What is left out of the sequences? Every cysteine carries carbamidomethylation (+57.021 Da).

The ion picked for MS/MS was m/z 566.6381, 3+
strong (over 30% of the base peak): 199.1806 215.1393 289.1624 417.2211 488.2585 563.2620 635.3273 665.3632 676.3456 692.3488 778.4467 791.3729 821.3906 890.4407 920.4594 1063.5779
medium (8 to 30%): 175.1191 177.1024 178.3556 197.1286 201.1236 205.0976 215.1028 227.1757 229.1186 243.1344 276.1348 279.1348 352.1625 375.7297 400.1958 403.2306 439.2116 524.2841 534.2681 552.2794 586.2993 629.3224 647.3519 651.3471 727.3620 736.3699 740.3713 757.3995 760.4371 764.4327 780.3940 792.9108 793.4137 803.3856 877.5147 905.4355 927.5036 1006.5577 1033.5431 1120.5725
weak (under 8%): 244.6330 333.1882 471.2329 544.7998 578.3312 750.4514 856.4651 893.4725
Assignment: ILVDHSIVEGFAQGGR (99%)
Error: +1.6 ppm
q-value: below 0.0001
Order taken from the database: V3-D4
Assignments:
| m/z | ion |
|---|---|
| 175.1191 | y1 |
| 177.1024 | int GF-CO |
| 199.1806 | a2 |
| 201.1236 | int SI |
| 205.0976 | int GF |
| 215.1028 | int VD |
| 227.1757 | b2 |
| 229.1186 | int VE |
| 244.6330 | y5++ |
| 276.1348 | int GFA |
| 289.1624 | y3 |
| 333.1882 | b6++ |
| 352.1625 | int VDH |
| 400.1958 | y4-NH3 |
| 417.2211 | y4 |
| 471.2329 | y5-NH3 |
| 488.2585 | y5 |
| 552.2794 | y11-NH3++ |
| 578.3312 | b5 |
| 629.3224 | y12++ |
| 635.3273 | y6 |
| 647.3519 | b6-H2O |
| 665.3632 | b6 |
| 692.3488 | y7 |
| 727.3620 | y14-H2O++ |
| 736.3699 | y14++ |
| 750.4514 | a7 |
| 760.4371 | b7-H2O |
| 778.4467 | b7 |
| 792.9108 | y15++ |
| 793.4137 | y15++ isotope |
| 803.3856 | y8-H2O |
| 821.3906 | y8 |
| 877.5147 | b8 |
| 920.4594 | y9 |
| 1006.5577 | b9 |
| 1033.5431 | y10 |
| 1063.5779 | b10 |
| 1120.5725 | y11 |
Another precursor seems to contribute: EIVDLCLDR/2 at m/z 566.79, with b2 243.1344, y3 403.2306, y4 563.2620, y5 676.3456, y6 791.3729, y7 890.4407

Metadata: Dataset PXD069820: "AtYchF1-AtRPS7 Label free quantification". Taxon: Arabidopsis thaliana. The sample: material: whole seedlings; time: 11 days old. The peptides result from digestion with trypsin. The measurements used Orbitrap Fusion Lumos as the mass spectrometer and HCD for fragmentation.